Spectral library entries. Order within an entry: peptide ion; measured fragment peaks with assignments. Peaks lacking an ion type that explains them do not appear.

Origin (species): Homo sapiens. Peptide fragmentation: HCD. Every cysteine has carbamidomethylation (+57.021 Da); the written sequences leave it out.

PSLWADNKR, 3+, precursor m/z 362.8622
1) 157.097;24 [a2]
2) 159.092;71 [Imm-W]
3) 167.082;15 [b2-H2O]
4) 175.120;44 [y1]
5) 185.093;23 [b2]
6) 200.620;22 [y3-NH3²⁺]
7) 209.133;48 [y3²⁺]
8) 272.176;12 [int. LW-CO]
9) 280.167;24 [b3-H2O]
10) 298.177;17 [b3]
11) 300.172;17 [int. LW]
12) 303.215;30 [y2]
13) 373.154;7 [int. WAD]
14) 386.692;9 [y6-NH3²⁺]
15) 387.202;9 [int. SLW]
16) 395.205;38 [y6²⁺]
17) 400.233;8 [y3-NH3]
18) 417.258;43 [y3]
19) 451.746;12 [y7²⁺]
20) 456.263;9 [a4]
21) 484.256;10 [b4]
22) 495.264;27 [y8²⁺]
23) 515.260;11 [y4-NH3]
24) 532.286;53 [y4]
25) 586.296;6 [y5-NH3]
26) 603.323;100 [y5]
27) 670.324;10 [b6]
28) 789.403;64 [y6]
Assignment confidence: high